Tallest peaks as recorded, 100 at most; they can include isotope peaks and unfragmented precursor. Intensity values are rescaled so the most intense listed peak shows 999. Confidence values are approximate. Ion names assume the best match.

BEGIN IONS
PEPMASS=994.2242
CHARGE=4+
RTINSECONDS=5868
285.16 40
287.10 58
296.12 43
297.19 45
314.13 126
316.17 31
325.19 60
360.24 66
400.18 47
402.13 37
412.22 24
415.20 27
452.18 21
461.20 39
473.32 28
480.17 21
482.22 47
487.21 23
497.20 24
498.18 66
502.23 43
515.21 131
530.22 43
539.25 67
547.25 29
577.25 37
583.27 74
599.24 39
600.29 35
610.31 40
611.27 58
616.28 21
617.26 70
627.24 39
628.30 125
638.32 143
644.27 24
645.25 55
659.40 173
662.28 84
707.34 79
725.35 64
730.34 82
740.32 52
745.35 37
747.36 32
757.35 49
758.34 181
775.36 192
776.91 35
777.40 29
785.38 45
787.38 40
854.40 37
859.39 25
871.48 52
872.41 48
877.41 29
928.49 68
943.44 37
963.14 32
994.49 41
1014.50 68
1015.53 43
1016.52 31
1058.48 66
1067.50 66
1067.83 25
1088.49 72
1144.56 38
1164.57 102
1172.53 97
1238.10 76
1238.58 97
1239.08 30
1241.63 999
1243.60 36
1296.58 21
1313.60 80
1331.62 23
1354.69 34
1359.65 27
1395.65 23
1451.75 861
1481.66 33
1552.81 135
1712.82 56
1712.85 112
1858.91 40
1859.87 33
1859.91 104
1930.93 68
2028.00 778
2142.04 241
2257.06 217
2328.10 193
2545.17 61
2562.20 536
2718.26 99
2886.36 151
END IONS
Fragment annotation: int(GNL) at 285.16; int(DGN) at 287.10; int(PTD-18) at 296.12; int(PTD) at 314.13; int(PAF) at 316.17; int(PAGV) at 325.19; y3 at 360.24; int(DGNL) at 400.18; int(DDGN) at 402.13; int(PAGVS) at 412.22; int(DWI) at 415.20; int(FPTD) at 461.20; y4 at 473.32; int(PTDPA) at 482.22; a5 at 487.21; b5-18 at 497.20; b5-17 at 498.18; b5 at 515.21; int(PTDPAG) at 539.25; int(PAFC[Carbamidomethyl]T) at 577.25; a6 at 600.29; b6-17 at 611.27; b6 at 628.30; y5 at 659.40; a7 at 747.36; b7-18 at 757.35; b7-17 at 758.34; b7 at 775.36; y14^2 at 776.91; b8-18 at 854.40; y7 at 871.48; b8 at 872.41; y8 at 928.49; y18^2 at 1014.50; y9 at 1015.53; b10 at 1088.49; y10 at 1144.56; y21^2 at 1164.57; y22^2 at 1238.10; b12-18 at 1238.58; y11 at 1241.63; b13-17 at 1296.58; b13 at 1313.60; y12 at 1354.69; y25^2 at 1359.65; b14-17 at 1395.65; y13 at 1451.75; y14 at 1552.81; y15 at 1712.85; y16 at 1859.91; y17 at 1930.93; y18 at 2028.00; y19 at 2142.04; y20 at 2257.06; y21 at 2328.10; y23-17 at 2545.17; y23 at 2562.20; y25 at 2718.26; y27 at 2886.36
Ranked matches:
1. IDDGNLFPTDPAGVSFADNPAFC[Carbamidomethyl]TPLPESGPDWIGKR [99%]
Modified residues: carbamidomethylation on C23; Precursor mass error: +1.2 ppm; Explained intensity: 79%; Protein match: MOB2 protein (SMACR_04592, A0A8S9A766); Organism: Sordaria macrospora

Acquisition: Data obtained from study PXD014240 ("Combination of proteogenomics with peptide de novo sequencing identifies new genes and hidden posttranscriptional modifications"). The sample was sourced from Sordaria macrospora. Sample conditions: strain: R19027 (wild type); genotype: wild type; genome: PRJNA391581; material: mycelium; time: 7 days; medium: BMM liquid medium; method: trypsin digestion, pH 8. The proteins had been digested by trypsin.